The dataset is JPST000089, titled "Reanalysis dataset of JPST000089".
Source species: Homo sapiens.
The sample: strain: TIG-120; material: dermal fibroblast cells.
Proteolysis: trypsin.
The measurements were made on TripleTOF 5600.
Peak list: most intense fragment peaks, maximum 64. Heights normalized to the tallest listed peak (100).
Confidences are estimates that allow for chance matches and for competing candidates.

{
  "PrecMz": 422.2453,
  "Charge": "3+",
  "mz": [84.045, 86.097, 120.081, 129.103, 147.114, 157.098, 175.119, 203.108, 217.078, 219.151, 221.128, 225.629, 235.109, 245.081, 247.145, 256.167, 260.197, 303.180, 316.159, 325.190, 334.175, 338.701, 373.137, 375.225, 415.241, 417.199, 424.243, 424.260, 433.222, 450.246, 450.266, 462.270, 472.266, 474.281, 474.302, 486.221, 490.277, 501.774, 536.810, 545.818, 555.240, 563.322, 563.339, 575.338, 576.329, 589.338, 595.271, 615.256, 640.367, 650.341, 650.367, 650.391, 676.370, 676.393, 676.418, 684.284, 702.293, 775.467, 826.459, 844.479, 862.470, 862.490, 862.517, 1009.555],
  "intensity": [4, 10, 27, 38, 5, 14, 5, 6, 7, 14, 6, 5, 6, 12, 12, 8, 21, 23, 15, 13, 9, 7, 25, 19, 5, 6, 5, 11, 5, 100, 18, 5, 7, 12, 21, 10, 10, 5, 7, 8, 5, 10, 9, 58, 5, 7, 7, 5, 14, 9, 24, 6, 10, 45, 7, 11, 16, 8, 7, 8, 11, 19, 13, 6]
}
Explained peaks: 86.097 -> imm(L/I), 120.081 -> imm(F), 129.103 -> a2, 147.114 -> y1, 157.098 -> b2, 256.167 -> b3, 260.197 -> y2, 338.701 -> y6^2, 375.225 -> y3, 417.199 -> internal TTVD, 462.270 -> a5, 472.266 -> b5-18, 474.302 -> y4, 490.277 -> b5, 545.818 -> y10-18^2, 575.338 -> y5, 589.338 -> b6, 676.393 -> y6, 775.467 -> y7, 844.479 -> y8-18, 862.490 -> y8, 1009.555 -> y9
Candidates: {"GVVFSVTTVDLK": "very high, 99%"}
Modified residues: none; Chemical formula: C58H97N13O18; Theoretical neutral mass: 1263.7075 Da; Explained intensity: 41%; Cleavages seen: 10 of 11; Species: Homo sapiens; Observed mass: 1263.714 Da